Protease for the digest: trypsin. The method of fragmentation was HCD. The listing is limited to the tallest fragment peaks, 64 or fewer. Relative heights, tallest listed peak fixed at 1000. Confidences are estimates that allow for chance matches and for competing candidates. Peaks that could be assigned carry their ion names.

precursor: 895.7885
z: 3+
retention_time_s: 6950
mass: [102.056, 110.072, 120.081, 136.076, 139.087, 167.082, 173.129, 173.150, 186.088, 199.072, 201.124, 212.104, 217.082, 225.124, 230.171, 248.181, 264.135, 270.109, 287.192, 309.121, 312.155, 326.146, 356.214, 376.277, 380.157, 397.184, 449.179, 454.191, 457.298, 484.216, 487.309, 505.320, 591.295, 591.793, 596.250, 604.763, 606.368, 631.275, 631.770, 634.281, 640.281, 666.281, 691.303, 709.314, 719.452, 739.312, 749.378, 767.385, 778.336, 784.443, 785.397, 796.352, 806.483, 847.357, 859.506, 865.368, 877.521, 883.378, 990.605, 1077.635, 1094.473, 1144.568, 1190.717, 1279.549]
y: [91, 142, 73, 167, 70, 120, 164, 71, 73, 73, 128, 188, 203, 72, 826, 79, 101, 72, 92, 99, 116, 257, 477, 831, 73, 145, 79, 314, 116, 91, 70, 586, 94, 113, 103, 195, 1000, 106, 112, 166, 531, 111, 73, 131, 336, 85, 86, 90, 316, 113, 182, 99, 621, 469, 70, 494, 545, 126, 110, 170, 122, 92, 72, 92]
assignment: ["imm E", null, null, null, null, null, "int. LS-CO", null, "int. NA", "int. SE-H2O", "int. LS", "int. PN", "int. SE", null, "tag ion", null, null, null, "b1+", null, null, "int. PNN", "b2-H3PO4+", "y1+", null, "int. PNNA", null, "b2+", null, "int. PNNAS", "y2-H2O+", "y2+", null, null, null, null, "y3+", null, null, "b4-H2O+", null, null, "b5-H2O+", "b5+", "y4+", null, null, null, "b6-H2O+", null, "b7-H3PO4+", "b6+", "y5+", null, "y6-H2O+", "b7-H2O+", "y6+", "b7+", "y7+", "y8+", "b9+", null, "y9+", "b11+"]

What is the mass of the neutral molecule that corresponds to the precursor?
The m/z less the proton mass (1.00728), all multiplied by 3, is 2684.344 Da.

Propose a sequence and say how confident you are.
[+229.1629]-GS[+79.9663]PTGSSPNNASELSLASLTEK[+229.1629]
Probability correct: 0.99

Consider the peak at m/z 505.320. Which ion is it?
Ion y2+ is the peak at m/z 505.320: the last 2 residues (EK), charge 1+.

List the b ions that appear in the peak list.
b1, b2, b5, b6, b7, b9 and b11.